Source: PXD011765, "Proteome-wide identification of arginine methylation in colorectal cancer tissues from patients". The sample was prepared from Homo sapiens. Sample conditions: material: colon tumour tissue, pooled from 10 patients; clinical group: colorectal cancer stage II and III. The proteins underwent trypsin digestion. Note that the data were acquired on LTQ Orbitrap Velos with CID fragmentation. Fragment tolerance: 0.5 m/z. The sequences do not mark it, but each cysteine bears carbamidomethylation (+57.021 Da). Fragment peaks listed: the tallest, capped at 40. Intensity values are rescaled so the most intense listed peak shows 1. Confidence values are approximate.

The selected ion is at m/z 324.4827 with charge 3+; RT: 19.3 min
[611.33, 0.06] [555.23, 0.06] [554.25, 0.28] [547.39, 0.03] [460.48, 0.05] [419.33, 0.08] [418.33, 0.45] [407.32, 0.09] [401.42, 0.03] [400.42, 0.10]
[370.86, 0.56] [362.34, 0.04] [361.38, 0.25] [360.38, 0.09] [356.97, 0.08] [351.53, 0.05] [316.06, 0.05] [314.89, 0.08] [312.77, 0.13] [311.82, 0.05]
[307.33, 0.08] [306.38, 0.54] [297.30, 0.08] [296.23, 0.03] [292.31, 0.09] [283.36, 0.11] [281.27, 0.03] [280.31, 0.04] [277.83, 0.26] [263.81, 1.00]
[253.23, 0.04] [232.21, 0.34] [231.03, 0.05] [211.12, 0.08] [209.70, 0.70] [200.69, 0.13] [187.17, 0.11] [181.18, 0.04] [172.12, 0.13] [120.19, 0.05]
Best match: DHPGFGEGR
Estimated confidence: confident
Elemental formula: C41H58N14O14 | Theoretical neutral mass: 970.4257 Da | Error: +0.6 ppm | Explained intensity: 66% | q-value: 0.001
Fragment assignments: 120.19 (Imm-F), 181.18 (y(3)²⁺), 200.69 (y(4)-H2O²⁺), 209.70 (y(4)²⁺), 232.21 (y(2)), 253.23 (b(2)), 277.83 (b(5)²⁺), 283.36 (y(5)²⁺), 297.30 (b(6)-H2O²⁺), 306.38 (b(6)²⁺), 311.82 (y(6)²⁺), 360.38 (y(7)²⁺), 361.38 (y(3)), 362.34 (y(3) 13C), 370.86 (b(7)²⁺), 407.32 (b(4)), 418.33 (y(4)), 419.33 (y(4) 13C), 547.39 (y(5)-H2O), 554.25 (b(5)), 555.23 (b(5) 13C), 611.33 (b(6))